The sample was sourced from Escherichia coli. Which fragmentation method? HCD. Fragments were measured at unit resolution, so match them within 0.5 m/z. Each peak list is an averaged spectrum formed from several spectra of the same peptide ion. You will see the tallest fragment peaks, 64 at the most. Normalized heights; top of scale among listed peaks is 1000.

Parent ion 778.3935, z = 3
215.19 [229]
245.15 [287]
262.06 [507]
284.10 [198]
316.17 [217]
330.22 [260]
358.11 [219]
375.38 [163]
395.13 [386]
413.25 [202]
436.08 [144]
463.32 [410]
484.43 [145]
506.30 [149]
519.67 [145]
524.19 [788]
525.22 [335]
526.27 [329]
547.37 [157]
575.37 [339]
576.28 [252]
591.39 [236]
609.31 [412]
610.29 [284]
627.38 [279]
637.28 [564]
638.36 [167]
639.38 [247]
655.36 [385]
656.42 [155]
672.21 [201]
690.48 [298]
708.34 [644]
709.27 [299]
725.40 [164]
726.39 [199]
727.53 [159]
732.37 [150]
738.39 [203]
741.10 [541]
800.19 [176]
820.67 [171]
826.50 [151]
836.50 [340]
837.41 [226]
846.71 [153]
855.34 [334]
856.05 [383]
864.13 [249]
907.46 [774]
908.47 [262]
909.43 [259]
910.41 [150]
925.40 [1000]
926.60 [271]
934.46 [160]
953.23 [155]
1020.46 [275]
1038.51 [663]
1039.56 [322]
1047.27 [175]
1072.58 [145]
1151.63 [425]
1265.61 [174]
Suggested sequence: EPADEIAQALLNNTYTLFNVP (90%)
Mods: none
Elemental formula: C105H161N25O35
Backbone bonds with an ion: 9 of 20
Protein: Uncharacterized metal-dependent hydrolase YjjV (yjjV, P39408)
Residues: 239-259
Species: Escherichia coli
Peak annotations: y2 at 215.19, b4 at 413.25, b6 at 655.36, b7 at 726.39, b9 at 925.40, b10 at 1038.51, b10^2+ at 519.67, b11 at 1151.63, b12 at 1265.61, b14^2+ at 741.10, b4-H2O at 395.13, b5-H2O at 524.19, b6-H2O at 637.28, b7-H2O at 708.34, b9-H2O at 907.46, b16-H2O^2+ at 864.13, y6 or b13^2+ at 690.48, b5-H2O iso1 at 525.22, b6-H2O iso1 at 638.36, b6 iso1 at 656.42, b7-H2O iso1 at 709.27, b10 iso1 at 1039.56